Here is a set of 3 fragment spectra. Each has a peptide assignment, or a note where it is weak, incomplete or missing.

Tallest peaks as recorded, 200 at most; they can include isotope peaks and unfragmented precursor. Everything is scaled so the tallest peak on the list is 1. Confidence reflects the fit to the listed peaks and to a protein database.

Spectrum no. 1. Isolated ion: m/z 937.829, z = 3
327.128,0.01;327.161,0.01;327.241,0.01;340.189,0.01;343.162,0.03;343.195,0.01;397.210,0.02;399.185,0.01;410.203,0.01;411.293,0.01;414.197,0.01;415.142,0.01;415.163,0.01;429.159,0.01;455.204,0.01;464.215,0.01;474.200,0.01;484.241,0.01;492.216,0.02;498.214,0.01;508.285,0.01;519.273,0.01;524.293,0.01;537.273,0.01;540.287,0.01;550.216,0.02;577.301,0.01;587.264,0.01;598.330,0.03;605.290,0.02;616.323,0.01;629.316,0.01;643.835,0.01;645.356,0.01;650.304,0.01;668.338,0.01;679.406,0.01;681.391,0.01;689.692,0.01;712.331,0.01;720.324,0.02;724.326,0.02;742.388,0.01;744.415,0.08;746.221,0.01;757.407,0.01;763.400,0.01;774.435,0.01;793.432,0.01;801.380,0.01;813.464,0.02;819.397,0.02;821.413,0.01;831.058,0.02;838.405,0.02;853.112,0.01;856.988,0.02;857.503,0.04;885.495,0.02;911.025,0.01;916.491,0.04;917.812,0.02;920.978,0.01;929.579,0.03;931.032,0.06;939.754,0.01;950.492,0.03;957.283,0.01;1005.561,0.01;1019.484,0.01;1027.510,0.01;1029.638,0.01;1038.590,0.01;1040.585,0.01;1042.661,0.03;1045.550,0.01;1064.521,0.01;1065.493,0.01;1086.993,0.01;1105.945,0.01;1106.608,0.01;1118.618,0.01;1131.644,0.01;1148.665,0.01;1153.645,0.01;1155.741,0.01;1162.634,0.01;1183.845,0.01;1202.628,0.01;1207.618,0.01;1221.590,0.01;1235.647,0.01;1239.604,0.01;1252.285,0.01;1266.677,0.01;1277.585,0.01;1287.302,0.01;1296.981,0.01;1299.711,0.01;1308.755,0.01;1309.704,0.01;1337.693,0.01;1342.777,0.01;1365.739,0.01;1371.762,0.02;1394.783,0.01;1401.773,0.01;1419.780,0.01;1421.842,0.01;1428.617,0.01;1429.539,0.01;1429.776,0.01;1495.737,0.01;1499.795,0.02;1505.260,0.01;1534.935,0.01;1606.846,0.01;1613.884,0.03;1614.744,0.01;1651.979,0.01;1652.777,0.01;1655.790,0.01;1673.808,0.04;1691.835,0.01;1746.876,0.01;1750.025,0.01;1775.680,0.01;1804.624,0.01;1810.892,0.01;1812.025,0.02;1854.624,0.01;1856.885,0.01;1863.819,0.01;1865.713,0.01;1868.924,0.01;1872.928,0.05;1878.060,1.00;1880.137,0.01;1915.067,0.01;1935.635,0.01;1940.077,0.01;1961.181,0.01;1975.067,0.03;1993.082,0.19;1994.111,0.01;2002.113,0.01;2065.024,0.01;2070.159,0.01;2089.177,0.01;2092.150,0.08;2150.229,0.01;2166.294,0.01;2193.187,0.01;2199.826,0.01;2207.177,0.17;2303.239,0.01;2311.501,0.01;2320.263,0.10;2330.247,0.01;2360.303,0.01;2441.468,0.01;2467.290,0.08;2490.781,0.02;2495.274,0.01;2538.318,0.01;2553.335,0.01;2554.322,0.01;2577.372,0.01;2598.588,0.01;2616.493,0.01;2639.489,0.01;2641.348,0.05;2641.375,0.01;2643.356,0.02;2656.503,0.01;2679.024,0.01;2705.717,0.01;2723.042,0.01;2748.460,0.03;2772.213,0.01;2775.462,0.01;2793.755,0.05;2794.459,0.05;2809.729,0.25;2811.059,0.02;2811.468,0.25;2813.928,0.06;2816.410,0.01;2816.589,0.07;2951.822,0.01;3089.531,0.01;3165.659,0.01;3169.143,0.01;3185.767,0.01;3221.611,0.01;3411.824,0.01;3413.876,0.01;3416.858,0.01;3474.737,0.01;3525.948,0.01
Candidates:
#1 GISSM[Oxidation]LDVN[Deamidated]GLFSLAHITQLVLSHNK (prob. 85%)
#2 another sequence or form (prob. 15%)
Precursor neutral mass: 2810.465 Da
Ions assigned:
343.195 internal ITQ
464.215 a5
474.200 b5-H2O
492.216 b5
577.301 a6
598.330 y5
605.290 b6
720.324 b7
801.380 b8-H2O
819.397 b8
911.025 y16++
916.491 p-CH4SO+++
1878.060 y17
1975.067 y18-H2O
1993.082 y18
2092.150 y19
2207.177 y20
2303.239 y21-NH3
2320.263 y21
2467.290 y22
2577.372 y24-CH4SO
2641.348 y24
2811.468 p

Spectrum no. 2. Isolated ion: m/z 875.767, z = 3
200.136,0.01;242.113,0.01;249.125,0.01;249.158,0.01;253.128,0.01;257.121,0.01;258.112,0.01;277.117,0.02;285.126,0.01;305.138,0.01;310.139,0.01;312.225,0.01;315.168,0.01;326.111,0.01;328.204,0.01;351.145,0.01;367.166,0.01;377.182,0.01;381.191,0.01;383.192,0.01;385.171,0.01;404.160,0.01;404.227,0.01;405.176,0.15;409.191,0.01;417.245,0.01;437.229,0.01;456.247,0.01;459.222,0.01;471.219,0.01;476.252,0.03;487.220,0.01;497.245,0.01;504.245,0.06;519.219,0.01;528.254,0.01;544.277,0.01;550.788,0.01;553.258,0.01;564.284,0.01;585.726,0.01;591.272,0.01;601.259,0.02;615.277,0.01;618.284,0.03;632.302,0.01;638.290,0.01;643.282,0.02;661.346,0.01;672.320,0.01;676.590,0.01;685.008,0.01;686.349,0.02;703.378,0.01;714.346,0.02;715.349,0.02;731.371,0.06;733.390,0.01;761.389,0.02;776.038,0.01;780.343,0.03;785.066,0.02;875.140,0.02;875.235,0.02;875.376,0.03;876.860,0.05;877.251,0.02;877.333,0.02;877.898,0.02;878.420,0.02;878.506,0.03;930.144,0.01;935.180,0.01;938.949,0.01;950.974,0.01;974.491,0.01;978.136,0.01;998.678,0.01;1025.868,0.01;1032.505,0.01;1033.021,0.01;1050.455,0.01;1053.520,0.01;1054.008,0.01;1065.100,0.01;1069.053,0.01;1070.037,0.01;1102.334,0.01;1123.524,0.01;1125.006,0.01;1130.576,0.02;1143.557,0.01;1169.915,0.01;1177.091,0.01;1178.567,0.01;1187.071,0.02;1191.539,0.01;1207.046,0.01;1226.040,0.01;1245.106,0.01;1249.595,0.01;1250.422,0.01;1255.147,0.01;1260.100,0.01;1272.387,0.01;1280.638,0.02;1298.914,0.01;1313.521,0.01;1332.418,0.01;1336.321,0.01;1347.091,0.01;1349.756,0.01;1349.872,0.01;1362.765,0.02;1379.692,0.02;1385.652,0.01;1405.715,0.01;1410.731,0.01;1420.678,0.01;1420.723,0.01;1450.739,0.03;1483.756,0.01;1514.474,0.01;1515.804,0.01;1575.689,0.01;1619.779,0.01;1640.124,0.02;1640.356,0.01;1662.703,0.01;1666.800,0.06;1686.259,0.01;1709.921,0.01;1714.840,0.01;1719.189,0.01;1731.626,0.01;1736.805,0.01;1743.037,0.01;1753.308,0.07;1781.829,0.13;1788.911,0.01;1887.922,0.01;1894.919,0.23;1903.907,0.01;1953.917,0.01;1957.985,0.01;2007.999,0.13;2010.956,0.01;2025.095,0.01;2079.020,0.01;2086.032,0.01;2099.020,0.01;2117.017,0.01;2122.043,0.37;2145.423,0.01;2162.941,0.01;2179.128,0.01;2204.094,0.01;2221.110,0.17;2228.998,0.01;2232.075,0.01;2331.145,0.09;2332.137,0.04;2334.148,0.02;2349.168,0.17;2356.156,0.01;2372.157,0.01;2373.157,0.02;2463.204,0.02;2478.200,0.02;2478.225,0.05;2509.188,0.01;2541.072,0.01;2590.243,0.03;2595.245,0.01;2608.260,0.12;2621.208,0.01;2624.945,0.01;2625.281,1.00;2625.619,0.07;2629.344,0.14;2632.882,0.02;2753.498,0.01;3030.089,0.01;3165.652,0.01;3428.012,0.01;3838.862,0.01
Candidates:
#1 FEQVNLLDSEAVHHLIHDFQPH (prob. 99%)
Precursor neutral mass: 2624.279 Da
Ions assigned:
249.125 a2
253.128 y2
277.117 b2
377.182 a3
381.191 y3
405.176 b3
456.247 internal NLLD
471.219 internal EQVN
476.252 a4
487.220 b4-NH3
504.245 b4
528.254 y4
601.259 b5-NH3
618.284 b5
632.302 y10-NH3++
643.282 y5
703.378 a6
714.346 b6-NH3
731.371 b6
780.343 y6
938.949 y16-H2O++
1143.557 y9
1178.567 b20-NH3++
1187.071 b20++
1280.638 y10
1379.692 y11
1450.739 y12
1619.779 b14
1666.800 y14
1714.840 b15-H2O
1781.829 y15
1894.919 y16
2007.999 y17
2122.043 y18
2204.094 y19-NH3
2221.110 y19
2331.145 y20-H2O
2332.137 y20-H2O isotope
2349.168 y20
2373.157 b20
2478.225 y21
2625.281 p

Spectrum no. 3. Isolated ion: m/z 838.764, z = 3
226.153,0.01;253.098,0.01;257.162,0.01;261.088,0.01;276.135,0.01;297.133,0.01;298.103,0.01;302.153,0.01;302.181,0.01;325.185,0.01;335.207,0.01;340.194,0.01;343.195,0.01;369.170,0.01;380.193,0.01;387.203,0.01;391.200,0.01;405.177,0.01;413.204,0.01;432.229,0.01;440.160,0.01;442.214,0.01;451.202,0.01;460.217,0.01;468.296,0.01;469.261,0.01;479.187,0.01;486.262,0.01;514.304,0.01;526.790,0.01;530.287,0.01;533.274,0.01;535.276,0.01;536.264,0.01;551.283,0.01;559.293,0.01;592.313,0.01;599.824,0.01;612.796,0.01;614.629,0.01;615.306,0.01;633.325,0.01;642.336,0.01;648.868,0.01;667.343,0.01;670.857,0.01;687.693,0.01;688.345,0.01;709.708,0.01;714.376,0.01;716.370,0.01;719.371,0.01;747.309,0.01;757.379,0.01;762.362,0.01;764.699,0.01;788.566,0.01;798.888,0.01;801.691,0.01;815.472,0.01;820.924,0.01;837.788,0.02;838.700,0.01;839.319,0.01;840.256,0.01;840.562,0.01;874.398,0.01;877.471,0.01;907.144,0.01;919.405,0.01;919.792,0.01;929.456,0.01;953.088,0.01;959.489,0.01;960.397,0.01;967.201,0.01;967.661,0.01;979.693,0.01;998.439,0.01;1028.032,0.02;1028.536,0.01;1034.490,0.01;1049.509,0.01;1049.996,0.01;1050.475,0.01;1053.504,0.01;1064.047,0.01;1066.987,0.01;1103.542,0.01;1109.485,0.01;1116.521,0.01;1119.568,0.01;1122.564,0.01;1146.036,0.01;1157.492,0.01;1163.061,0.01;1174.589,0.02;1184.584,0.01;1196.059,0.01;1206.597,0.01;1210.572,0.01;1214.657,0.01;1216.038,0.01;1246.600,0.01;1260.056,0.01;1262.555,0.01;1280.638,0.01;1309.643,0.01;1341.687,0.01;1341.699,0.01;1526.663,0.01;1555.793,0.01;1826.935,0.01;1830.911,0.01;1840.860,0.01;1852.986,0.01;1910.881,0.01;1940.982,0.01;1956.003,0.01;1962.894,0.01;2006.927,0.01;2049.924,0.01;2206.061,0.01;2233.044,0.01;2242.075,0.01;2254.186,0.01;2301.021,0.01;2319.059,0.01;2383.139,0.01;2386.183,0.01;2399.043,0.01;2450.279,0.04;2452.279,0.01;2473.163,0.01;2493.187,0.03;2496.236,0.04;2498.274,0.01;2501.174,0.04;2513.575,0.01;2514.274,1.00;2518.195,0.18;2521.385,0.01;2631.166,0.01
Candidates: no reliable match
Precursor neutral mass: 2513.270 Da

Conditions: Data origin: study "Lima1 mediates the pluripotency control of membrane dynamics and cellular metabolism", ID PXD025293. Species of origin: Mus musculus. The study examines the role of Lima1 in mouse embryos and pluripotent stem cells, including its control by the naive pluripotency circuit and its function in membrane blebbing and mitochondrial energetics. This proteomics dataset identifies potential Lima1 interactors by proximity-dependent biotinylation followed by enrichment of biotinylated peptides. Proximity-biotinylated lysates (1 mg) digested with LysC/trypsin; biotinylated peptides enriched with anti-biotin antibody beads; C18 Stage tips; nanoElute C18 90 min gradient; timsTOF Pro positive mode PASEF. Digestion was done with trypsin. The instrument in this experiment was timsTOF Pro. The software merged each recognised isotope cluster into one peak at charge 1.